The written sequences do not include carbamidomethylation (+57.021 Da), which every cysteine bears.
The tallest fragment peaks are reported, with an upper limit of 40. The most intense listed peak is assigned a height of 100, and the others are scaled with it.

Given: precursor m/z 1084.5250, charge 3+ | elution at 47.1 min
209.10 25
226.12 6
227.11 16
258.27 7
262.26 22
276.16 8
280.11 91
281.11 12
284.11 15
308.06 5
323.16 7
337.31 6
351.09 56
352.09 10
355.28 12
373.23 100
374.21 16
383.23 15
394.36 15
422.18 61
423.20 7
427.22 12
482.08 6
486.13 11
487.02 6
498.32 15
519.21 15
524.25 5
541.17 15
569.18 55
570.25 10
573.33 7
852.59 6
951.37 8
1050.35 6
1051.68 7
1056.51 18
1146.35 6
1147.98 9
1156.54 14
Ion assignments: 276.16 = y(2) +EK | 373.23 = y(3) +P | 486.13 = y(4) +I | 280.11 = b(3) +AAH | 351.09 = b(4) +A | 422.18 = b(5) +A | 569.18 = b(6) +F | 951.37 = b(9) +PWV | 1050.35 = b(10) +V | 323.16 = a(4) | 541.17 = a(6) | 352.09 = b(4) M+1 | 374.21 = y(3) M+1 | 423.20 = b(5) M+1 | 570.25 = b(6) M+1
Plausible peptides: {"AAHAAFPWVVTWDDHEVENNYANKIPEK": "90%"}
Mods: none | Monoisotopic mass: 3250.5472 Da | Cleavages seen: 9 of 27 | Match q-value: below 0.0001 | Protein match: Alkaline phosphatase D (phoD, P42251) | Location: 253-280 | Order not shown by the fragments: A1-H3, P7-V9, T11-K24, E27-K28

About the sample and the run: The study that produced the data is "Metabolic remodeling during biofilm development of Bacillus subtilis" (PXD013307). This sample is of Bacillus subtilis subsp. subtilis NCIB 3610 = ATCC 6051 = DSM 10 origin. Sample details: strain: NCIB 3610; material: pellicle biofilm cells; time: 32 h. Digest: trypsin. Peptides were fragmented with HCD. Fragment tolerance: 0.5 m/z.